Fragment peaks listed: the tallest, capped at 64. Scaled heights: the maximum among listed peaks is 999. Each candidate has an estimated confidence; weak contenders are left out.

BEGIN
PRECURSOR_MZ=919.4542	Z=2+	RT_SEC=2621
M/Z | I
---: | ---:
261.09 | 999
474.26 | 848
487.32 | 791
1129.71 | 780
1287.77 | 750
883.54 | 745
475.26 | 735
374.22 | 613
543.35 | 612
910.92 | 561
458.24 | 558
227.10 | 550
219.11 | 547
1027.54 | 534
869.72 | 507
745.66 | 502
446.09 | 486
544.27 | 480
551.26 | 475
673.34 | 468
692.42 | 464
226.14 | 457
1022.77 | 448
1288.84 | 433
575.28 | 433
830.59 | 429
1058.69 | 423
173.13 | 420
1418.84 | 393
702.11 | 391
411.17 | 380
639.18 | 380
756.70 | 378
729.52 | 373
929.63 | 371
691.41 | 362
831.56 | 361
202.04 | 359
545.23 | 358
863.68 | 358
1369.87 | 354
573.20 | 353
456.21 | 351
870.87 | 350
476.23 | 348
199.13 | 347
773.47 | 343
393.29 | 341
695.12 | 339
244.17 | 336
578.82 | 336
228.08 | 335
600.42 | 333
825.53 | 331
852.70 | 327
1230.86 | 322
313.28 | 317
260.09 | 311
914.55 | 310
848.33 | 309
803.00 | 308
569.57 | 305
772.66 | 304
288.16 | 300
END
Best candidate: AM(ox)SNMGTAEVTEILINK
Conf.: very strong, 99%
Modified residues: oxidation on M2; Elemental formula: C76H132N20O28S2; Monoisotopic mass: 1836.8961 Da; Backbone bonds with an ion: 13 of 16; Stretches of unproven order: A1-M2, S3-N4, N16-K17
Labelled peaks:
m/z 261.09: y(2)
m/z 374.22: y(3)
m/z 487.32: y(4)
m/z 600.42: y(5)
m/z 729.52: y(6)
m/z 830.59: y(7)
m/z 929.63: y(8)
m/z 1058.69: y(9)
m/z 1129.71: y(10)
m/z 1230.86: y(11)
m/z 1287.77: y(12)
m/z 1418.84: y(13)
m/z 219.11: b(2)
m/z 551.26: b(5)
m/z 288.16: b(3)-H2O
m/z 1288.84: y(12) iso1

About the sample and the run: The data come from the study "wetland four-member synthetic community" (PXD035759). The sample: organism: Ruminiclostridium cellulolyticum + Desulfovibrio vulgaris + Methanospirillum hungatei + Methanosaeta concilii; strain: H10 + Hildenborough + JF-1 + GP6; material: cells (quad-culture cell pellet); medium: modified VM medium with 10 g/L cellulose. The protein sample was treated with trypsin for digestion. Tandem mass spectra were obtained on LTQ Orbitrap Elite by means of HCD fragmentation. MS2 resolution: low (0.5 m/z tolerance).